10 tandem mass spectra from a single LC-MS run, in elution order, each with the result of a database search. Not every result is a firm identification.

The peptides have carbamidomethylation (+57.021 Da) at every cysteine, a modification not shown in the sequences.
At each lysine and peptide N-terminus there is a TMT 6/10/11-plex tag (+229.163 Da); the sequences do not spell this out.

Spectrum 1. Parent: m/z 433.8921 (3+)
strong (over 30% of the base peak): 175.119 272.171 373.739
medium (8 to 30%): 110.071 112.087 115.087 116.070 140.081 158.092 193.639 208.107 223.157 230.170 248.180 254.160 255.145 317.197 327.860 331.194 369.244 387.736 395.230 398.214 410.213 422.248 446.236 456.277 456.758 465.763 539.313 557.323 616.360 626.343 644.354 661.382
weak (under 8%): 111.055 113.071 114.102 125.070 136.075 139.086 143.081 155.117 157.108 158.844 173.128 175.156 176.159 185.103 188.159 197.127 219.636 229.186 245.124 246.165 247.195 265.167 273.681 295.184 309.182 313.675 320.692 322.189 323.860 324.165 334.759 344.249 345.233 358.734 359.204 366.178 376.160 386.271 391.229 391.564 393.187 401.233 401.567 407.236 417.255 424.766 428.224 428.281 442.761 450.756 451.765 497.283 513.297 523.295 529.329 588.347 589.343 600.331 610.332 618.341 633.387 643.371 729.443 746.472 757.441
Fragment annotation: 175.12: y1; 272.17: y2; 359.20: y3; 386.27: b1; 193.64: b1++; 661.38: b4; 331.19: b4++; 387.74: b5++; 157.11: y1-H2O; 158.09: y1-NH3; 254.16: y2-H2O; 255.15: y2-NH3; 456.28: b2-NH3; 557.32: b3-NH3; 643.37: b4-H2O; 644.35: b4-NH3; 322.19: b4-H2O++; 757.44: b5-NH3; 422.25: b6-H3PO4++; 465.76: b7-H3PO4++; 633.39: a4; 401.23: parent-H3PO4+++; 112.09: R-NH3 immonium; 230.17: intact tag; 401.57: parent-H3PO4+++ iso1
Best match: RSTSLS[+79.9663]SPR
Confidence: fair
Other possibilities: RSTSLSS[+79.9663]PR (speculative)
The peaks do not settle the modification site.
Protein match: E3 ubiquitin-protein ligase Topors (TOPORS, Q9NS56) | Position in protein: 564-572

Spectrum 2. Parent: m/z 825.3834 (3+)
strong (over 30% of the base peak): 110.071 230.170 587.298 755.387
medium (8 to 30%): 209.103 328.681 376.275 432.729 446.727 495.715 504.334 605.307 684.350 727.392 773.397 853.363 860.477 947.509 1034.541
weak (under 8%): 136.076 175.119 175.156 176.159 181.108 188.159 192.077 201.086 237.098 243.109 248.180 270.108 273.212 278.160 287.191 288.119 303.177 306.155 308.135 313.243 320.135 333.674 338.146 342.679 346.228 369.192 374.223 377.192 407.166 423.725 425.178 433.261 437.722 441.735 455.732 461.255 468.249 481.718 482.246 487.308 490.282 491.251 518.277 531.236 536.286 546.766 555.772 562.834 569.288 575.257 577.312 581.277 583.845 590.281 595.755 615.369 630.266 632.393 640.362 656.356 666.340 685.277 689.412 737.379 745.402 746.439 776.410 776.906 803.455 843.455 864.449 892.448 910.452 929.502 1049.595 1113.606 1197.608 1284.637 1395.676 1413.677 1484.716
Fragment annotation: 376.28: y1; 504.33: y2; 632.39: y3; 689.41: y4; 746.44: y5; 803.46: y6; 860.48: y7; 947.51: y8; 1034.54: y9; 1197.61: y10; 1284.64: y11; 1413.68: y12; 1484.72: y13; 287.19: b1; 374.22: b2; 461.26: b3; 518.28: b4; 685.28: b5; 853.36: b7; 495.72: b8++; 531.24: b9++; 595.76: b10++; 487.31: y2-NH3; 615.37: y3-NH3; 843.46: y7-NH3; 929.50: y8-H2O; 1395.68: y12-H2O; 587.30: b5-H3PO4; 684.35: b6-H3PO4; 755.39: b7-H3PO4; 892.45: b8-H3PO4; 446.73: b8-H3PO4++; 482.25: b9-H3PO4++; 546.77: b10-H3PO4++; 590.28: b11-H3PO4++; 630.27: b11-H2O++; 346.23: a2; 433.26: a3; 490.28: a4; 181.11: internal AH-CO; 201.09: internal AE; 209.10: internal AH; 243.11: internal GGQ; 270.11: internal AES-H2O; 288.12: internal AES; 306.16: internal PAH; 320.14: internal HAE-H2O; 338.15: internal HAE; 377.19: internal PAHA; 425.18: internal HAES; 110.07: H immonium; 136.08: Y immonium; 230.17: intact tag
Best match: GSSGS[+79.9663]PAHAESYSSGGGGQQK
Confidence: firm
Precursor mass error: +0.3 ppm | Protein match: Fos-related antigen 2 (FOSL2, P15408) | Position in protein: 15-35

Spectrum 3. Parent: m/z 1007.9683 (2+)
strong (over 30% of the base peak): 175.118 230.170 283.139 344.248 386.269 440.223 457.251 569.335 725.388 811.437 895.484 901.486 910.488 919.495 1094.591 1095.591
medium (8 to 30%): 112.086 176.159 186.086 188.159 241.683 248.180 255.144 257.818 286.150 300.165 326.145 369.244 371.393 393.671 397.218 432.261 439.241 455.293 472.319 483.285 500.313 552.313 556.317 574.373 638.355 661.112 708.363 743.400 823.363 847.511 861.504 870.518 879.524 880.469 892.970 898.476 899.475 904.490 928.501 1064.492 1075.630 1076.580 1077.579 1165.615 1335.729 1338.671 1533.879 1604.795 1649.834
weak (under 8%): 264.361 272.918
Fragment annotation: 175.12: y1; 457.25: y4; 556.32: y5; 811.44: y8; 898.48: y9; 1094.59: y11; 386.27: b1; 500.31: b2; 286.15: y2-NH3; 439.24: y4-H2O; 440.22: y4-NH3; 397.22: y8-H2O++; 880.47: y9-H2O; 1076.58: y11-H2O; 483.29: b2-NH3; 569.34: b3-H3PO4; 823.36: b5-H3PO4; 472.32: a2; 283.14: internal PGQ; 112.09: R-NH3 immonium; 230.17: intact tag; 1077.58: y11-H2O iso1
Best match: RNS[+79.9663]SS[+79.9663]PVSPASVPGQR
Confidence: fair
Other possibilities: RNSS[+79.9663]S[+79.9663]PVSPASVPGQR (speculative)
The peaks do not settle the modification site.
Protein match: Probable E3 ubiquitin-protein ligase IRF2BPL (IRF2BPL, Q9H1B7) | Position in protein: 655-670

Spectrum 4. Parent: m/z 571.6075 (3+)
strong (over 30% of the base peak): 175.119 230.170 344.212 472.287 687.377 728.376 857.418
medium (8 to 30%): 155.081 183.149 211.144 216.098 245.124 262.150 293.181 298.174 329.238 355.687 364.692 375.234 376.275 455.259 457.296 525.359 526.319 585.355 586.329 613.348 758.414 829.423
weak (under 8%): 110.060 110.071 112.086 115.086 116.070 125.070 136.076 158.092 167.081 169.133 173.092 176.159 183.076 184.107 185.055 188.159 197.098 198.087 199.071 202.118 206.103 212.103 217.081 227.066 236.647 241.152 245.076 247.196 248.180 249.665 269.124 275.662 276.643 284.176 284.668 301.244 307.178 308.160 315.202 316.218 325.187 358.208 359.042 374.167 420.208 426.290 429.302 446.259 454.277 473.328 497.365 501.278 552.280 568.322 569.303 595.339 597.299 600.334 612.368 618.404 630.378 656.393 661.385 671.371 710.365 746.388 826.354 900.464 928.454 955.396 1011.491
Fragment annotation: 175.12: y1; 262.15: y2; 375.23: y3; 472.29: y4; 236.65: y4++; 586.33: y5; 687.38: y6; 758.41: y7; 344.21: b1; 457.30: b2; 826.35: b5; 955.40: b6; 158.09: y1-NH3; 245.12: y2-NH3; 358.21: y3-NH3; 454.28: y4-H2O; 455.26: y4-NH3; 568.32: y5-H2O; 569.30: y5-NH3; 526.32: b3-H3PO4; 613.35: b4-H3PO4; 728.38: b5-H3PO4; 857.42: b6-H3PO4; 928.45: b7-H3PO4; 316.22: a1; 429.30: a2; 155.08: internal AT-H2O; 173.09: internal AT; 183.15: internal PI-CO; 184.11: internal NP-CO; 198.09: internal TN-H2O; 211.14: internal PI; 212.10: internal NP; 216.10: internal TN; 217.08: internal DE-CO; 227.07: internal DE-H2O; 245.08: internal DE; 298.17: internal PIS; 325.19: internal NPI; 112.09: R-NH3 immonium; 230.17: intact tag
Best match: NLS[+79.9663]SDEATNPISR
Confidence: fair
Other possibilities: NLSS[+79.9663]DEATNPISR (speculative)
The peaks do not settle the modification site.
Protein match: FMR1-interacting protein NUFIP2 (NUFIP2, Q7Z417) | Position in protein: 110-122

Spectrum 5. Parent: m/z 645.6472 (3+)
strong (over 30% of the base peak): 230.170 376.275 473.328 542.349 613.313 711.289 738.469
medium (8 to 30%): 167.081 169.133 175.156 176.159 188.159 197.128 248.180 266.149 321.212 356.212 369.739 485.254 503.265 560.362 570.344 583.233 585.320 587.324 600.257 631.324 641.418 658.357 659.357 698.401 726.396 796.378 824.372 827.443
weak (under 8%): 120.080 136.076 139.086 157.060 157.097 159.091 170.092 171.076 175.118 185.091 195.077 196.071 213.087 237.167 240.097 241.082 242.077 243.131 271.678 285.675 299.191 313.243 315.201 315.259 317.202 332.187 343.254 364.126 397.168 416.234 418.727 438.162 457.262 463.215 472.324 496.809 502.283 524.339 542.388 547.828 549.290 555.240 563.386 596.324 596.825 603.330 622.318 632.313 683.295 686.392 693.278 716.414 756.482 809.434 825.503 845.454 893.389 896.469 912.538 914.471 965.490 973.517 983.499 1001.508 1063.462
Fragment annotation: 376.28: y1; 473.33: y2; 237.17: y2++; 418.73: y5++; 397.17: b1; 583.23: b3; 711.29: b4; 824.37: b5; 542.35: y3-H3PO4; 622.32: y3-H2O; 271.68: y3-H3PO4++; 641.42: y4-H3PO4; 321.21: y4-H3PO4++; 738.47: y5-H3PO4; 369.74: y5-H3PO4++; 825.50: y6-H3PO4; 912.54: y7-H3PO4; 356.21: b2-H3PO4; 485.25: b3-H3PO4; 613.31: b4-H3PO4; 693.28: b4-H2O; 726.40: b5-H3PO4; 827.44: b6-H3PO4; 914.47: b7-H3PO4; 1001.51: b8-H3PO4; 555.24: a3; 683.30: a4; 796.38: a5; 157.10: internal SP-CO; 167.08: internal SP-H2O; 169.13: internal PV-CO; 185.09: internal SP; 197.13: internal PV; 364.13: internal PVS[+79.9663]; 230.17: intact tag
Best match: S[+79.9663]GEQITSSPVS[+79.9663]PK
Confidence: firm
Precursor mass error: -0.4 ppm | Protein match: Inositol hexakisphosphate and diphosphoinositol-pentakisphosphate kinase 2 (PPIP5K2, O43314) | Position in protein: 1006-1018

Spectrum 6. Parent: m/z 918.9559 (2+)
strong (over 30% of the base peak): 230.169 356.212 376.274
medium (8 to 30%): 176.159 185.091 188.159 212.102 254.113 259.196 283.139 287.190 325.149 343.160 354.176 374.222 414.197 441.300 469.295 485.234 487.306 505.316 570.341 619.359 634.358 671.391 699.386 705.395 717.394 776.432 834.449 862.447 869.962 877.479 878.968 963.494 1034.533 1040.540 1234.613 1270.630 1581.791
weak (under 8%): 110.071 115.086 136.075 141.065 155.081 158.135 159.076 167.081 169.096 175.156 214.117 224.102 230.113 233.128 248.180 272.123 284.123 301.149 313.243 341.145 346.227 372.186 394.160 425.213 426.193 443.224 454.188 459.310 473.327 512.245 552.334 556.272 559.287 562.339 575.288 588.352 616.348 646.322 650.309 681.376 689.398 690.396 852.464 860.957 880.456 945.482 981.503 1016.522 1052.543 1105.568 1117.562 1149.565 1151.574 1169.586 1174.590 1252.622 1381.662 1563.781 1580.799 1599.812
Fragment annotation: 376.27: y1; 505.32: y2; 634.36: y3; 705.40: y4; 776.43: y5; 877.48: y6; 1040.54: y7; 1169.59: y8; 1270.63: y9; 287.19: b1; 454.19: b2; 487.31: y2-H2O; 616.35: y3-H2O; 1151.57: y8-H2O; 1252.62: y9-H2O; 356.21: b2-H3PO4; 469.30: b3-H3PO4; 570.34: b4-H3PO4; 650.31: b4-H2O; 699.39: b5-H3PO4; 862.45: b6-H3PO4; 963.49: b7-H3PO4; 1034.53: b8-H3PO4; 1105.57: b9-H3PO4; 1234.61: b10-H3PO4; 259.20: a1; 426.19: a2; 869.96: parent-H3PO4++; 254.11: internal AAE-H2O; 272.12: internal AAE; 394.16: internal TEY; 136.08: Y immonium; 230.17: intact tag
Best match: GS[+79.9663]ITEYTAAEEK
Confidence: firm
Precursor mass error: +0.7 ppm | Protein match: BCL2/adenovirus E1B 19 kDa protein-interacting protein 2 (BNIP2, Q12982) | Position in protein: 113-124

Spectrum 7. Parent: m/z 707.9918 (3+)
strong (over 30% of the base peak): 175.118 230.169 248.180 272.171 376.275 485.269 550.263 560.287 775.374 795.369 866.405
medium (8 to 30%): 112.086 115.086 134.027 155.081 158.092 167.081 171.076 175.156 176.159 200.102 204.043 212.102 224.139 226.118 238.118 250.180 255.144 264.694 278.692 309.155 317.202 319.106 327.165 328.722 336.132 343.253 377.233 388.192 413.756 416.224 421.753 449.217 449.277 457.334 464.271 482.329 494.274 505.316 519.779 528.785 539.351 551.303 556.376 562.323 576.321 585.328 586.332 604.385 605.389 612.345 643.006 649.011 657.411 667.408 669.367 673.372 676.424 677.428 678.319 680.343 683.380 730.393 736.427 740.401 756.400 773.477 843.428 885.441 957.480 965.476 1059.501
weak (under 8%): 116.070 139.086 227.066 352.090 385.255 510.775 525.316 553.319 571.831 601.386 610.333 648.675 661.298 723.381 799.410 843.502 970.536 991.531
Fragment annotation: 175.12: y1; 272.17: y2; 385.26: y3; 317.20: b1; 464.27: b2; 551.30: b3; 680.34: b4; 795.37: b5; 866.41: b6; 965.48: b7; 158.09: y1-NH3; 255.14: y2-NH3; 525.32: y5-H3PO4; 612.35: y6-H3PO4; 669.37: y7-H3PO4; 756.40: y8-H3PO4; 843.43: y9-H3PO4; 1059.50: y11-H3PO4; 112.09: R-NH3 immonium; 230.17: intact tag
Best match: SFSEDAVTDSSGSGT[+79.9663]LPR
Confidence: fair
Other possibilities: SFSEDAVTDSSGS[+79.9663]GTLPR (speculative)
The peaks do not settle the modification site.
Protein match: Inverted formin-2 (INF2, Q27J81) | Position in protein: 1192-1209

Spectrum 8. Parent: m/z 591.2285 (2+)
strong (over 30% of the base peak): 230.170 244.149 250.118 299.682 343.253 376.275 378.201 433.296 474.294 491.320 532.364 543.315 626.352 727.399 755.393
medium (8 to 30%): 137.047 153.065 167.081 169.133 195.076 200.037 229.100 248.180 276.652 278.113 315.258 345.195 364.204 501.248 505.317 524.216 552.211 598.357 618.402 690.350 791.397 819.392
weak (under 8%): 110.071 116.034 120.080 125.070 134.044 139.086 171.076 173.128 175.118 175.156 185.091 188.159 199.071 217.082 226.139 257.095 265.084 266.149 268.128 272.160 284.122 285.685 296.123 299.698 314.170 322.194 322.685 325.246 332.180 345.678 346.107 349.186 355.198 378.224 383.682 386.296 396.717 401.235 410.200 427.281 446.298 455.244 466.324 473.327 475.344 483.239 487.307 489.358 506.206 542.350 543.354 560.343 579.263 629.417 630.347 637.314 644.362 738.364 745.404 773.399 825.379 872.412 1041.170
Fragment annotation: 134.04: y1; 265.08: y2; 343.25: b1; 474.29: b2; 116.03: y1-H2O; 543.32: b3-H3PO4; 690.35: b4-H3PO4; 819.39: b5-H3PO4; 315.26: a1; 446.30: a2; 230.17: intact tag
Best match: LMS[+79.9663]M[+15.9949]EMD
Confidence: firm
Precursor mass error: +0.5 ppm | Protein match: Prostaglandin F2 receptor negative regulator (PTGFRN, Q9P2B2) | Position in protein: 873-879

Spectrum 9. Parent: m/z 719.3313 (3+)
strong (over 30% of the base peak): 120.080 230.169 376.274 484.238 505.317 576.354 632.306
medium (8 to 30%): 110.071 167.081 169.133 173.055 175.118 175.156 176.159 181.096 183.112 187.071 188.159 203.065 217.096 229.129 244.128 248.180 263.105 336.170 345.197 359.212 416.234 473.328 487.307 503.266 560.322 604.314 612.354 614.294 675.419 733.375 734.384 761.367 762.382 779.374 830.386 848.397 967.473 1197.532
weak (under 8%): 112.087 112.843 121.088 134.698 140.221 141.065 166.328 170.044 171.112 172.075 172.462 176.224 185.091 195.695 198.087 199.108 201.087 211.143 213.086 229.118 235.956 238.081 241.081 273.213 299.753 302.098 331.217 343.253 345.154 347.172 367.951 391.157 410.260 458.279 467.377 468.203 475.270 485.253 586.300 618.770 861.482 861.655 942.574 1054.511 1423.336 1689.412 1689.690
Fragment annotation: 376.27: y1; 505.32: y2; 576.35: y3; 675.42: y4; 861.48: y6; 359.21: b1; 416.23: b2; 503.27: b3; 632.31: b4; 779.37: b5; 487.31: y2-H2O; 485.25: b3-H2O; 614.29: b4-H2O; 761.37: b5-H2O; 848.40: b6-H3PO4; 1197.53: b9-H3PO4; 331.22: a1; 475.27: a3; 604.31: a4; 171.11: internal VA; 173.06: internal DG; 187.07: internal GE; 201.09: internal AE; 203.07: internal SD; 229.12: internal EV; 302.10: internal DGE; 120.08: F immonium; 230.17: intact tag
Best match: EGSEFS[+79.9663]FSDGEVAEK
Confidence: tentative
Other possibilities: EGSEFSFS[+79.9663]DGEVAEK (tentative)
The peaks do not settle the modification site.
Protein match: Serine/threonine-protein kinase RIO2 (RIOK2, Q9BVS4) | Position in protein: 330-344

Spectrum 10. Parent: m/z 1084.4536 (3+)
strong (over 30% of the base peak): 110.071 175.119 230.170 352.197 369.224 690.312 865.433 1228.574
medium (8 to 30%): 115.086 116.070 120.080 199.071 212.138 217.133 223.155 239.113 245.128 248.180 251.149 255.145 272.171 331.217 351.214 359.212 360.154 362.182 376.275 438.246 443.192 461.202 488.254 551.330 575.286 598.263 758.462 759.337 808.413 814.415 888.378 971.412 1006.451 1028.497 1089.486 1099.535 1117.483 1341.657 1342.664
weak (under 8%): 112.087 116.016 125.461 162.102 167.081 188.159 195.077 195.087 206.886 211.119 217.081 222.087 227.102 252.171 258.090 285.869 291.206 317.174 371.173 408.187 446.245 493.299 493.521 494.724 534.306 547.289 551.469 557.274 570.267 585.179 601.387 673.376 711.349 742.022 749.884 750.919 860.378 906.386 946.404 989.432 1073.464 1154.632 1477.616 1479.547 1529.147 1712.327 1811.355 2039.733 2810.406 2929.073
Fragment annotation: 175.12: y1; 272.17: y2; 369.22: y3; 906.39: y7; 359.21: b1; 446.25: b2; 575.29: b3; 690.31: b4; 255.15: y2-NH3; 351.21: y3-H2O; 352.20: y3-NH3; 438.25: y4-H3PO4; 551.33: y5-H3PO4; 808.41: y7-H3PO4; 865.43: y8-H3PO4; 1028.50: y9-H3PO4; 1099.54: y10-H3PO4; 1228.57: y11-H3PO4; 1341.66: y12-H3PO4; 557.27: b3-H2O; 759.34: b5-H3PO4; 888.38: b6-H3PO4; 989.43: b7-H3PO4; 1117.48: b8-H3PO4; 331.22: a1; 547.29: a3; 199.07: internal SE-H2O; 211.12: internal TH-CO; 217.08: internal SE; 217.13: internal PF-CO; 223.16: internal HL-CO; 239.11: internal TH; 245.13: internal PF; 251.15: internal HL; 258.09: internal PC; 360.15: internal PFD; 371.17: internal PCL; 461.20: internal PFDT; 598.26: internal PFDTH; 711.35: internal PFDTHL; 110.07: H immonium; 112.09: R-NH3 immonium; 120.08: F immonium; 230.17: intact tag; 1342.66: y12-H3PO4 iso1
Best match: ESEDS[+79.9663]ETQPFDTHLEAYGPCLS[+79.9663]PPR
Confidence: good
Precursor mass error: -0.5 ppm | Protein match: Mediator of DNA damage checkpoint protein 1 (MDC1, Q14676) | Position in protein: 759-783

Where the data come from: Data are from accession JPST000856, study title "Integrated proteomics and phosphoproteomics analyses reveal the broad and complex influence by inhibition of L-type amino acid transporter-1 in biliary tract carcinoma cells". The sample material stems from Homo sapiens. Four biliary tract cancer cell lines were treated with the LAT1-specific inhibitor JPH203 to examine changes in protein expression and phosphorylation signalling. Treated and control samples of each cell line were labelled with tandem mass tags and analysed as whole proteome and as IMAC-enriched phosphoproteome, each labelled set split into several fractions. The sample: strain: KKU-213; material: biliary tract cancer cells; extract: IMAC phosphopeptide enrichment. The digesting enzyme was trypsin. What were the spectra measured on? Q Exactive.